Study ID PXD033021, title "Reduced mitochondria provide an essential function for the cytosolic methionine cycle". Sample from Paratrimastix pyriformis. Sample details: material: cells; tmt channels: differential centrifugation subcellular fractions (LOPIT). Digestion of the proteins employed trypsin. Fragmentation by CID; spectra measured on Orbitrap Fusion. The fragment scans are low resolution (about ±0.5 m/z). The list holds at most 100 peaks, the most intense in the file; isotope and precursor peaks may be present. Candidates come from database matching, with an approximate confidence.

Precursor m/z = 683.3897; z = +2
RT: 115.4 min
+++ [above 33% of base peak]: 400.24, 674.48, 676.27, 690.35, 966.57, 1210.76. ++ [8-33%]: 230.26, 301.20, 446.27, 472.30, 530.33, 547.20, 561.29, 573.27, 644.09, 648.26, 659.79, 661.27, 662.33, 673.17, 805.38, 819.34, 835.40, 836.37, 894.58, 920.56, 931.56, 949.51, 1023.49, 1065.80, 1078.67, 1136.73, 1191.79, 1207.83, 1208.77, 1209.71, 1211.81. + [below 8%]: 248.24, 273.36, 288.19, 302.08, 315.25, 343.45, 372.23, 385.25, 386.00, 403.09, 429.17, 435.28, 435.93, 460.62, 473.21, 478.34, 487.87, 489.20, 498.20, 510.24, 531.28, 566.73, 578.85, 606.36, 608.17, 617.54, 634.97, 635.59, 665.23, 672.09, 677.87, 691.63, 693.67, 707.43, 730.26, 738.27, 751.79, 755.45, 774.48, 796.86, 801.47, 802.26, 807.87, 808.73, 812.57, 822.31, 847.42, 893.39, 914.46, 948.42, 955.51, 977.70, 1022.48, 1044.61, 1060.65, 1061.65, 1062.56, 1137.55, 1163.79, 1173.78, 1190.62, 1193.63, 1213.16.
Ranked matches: {"[TMT6plex]-AVFEPFGTIR": "99%"}
Modified residues: a TMT 6/10/11-plex tag on the N-terminus | Elemental formula: C62[13C]4H101N14[15N]O16 | Calculated mass: 1364.7655 Da | Precursor mass error: -0.5 ppm | Bond coverage: 8 of 9 | Protein: Poly-U-binding factor 60kDa (PAPYR_2449, A0ABQ8UUH5) | Location: 207-216
Assigned peaks:
ion	m/z
y_2	288.19
y_4	446.27
y_6	690.35
y_7	819.34
y_8	966.57
y_9	1065.80
b_1	301.20
b_2	400.24
b_3	547.20
b_4	676.27
b_6	920.56
b_7	977.70
b_8	1078.67
b_9	1191.79
y_7-H2O	801.47
y_8-H2O	948.42
b_5-H2O	755.45
b_8-H2O	1060.65
b_9-H2O	1173.78
a_4	648.26
y_8-NH3 or a_7	949.51
precursor-H2O(2+)	674.48
b_8-H2O isotope	1061.65